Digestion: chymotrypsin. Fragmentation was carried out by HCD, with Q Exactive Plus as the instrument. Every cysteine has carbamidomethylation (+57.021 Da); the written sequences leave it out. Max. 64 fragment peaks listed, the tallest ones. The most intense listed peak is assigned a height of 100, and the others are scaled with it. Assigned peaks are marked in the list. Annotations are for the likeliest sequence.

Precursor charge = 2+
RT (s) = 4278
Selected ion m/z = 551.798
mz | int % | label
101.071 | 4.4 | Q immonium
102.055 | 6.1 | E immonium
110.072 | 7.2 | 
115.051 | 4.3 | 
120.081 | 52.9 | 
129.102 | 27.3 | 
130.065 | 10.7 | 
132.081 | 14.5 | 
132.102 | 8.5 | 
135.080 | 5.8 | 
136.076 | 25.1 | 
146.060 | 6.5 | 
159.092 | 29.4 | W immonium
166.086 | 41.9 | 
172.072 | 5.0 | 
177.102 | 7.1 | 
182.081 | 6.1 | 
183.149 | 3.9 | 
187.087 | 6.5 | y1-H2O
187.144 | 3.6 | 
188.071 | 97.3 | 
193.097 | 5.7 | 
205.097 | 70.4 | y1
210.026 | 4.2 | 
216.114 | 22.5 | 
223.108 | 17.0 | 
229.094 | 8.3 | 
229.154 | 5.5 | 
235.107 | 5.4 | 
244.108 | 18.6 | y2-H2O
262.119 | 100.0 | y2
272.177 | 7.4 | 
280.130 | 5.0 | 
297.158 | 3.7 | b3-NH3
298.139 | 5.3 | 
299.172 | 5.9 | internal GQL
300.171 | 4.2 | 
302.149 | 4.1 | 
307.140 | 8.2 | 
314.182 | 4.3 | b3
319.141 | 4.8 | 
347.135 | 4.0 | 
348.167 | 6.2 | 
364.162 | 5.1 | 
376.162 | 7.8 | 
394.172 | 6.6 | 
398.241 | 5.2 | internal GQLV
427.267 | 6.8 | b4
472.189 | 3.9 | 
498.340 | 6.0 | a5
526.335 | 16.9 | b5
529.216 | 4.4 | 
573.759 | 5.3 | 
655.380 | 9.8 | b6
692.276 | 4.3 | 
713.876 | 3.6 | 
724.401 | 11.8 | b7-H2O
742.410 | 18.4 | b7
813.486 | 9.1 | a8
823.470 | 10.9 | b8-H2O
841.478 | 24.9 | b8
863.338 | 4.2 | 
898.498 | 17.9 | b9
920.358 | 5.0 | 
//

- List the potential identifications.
  KGQLVESVGW (99%)

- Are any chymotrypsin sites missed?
  The chain stayed uncut after L4, which makes 1.

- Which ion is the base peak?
  m/z 262.119 is due to y2, that is, the last 2 residues (GW), charge 1+.

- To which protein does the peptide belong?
  Vacuolar protein sorting-associated protein 18 homolog (VPS18, Q9P253), residues 138 to 147.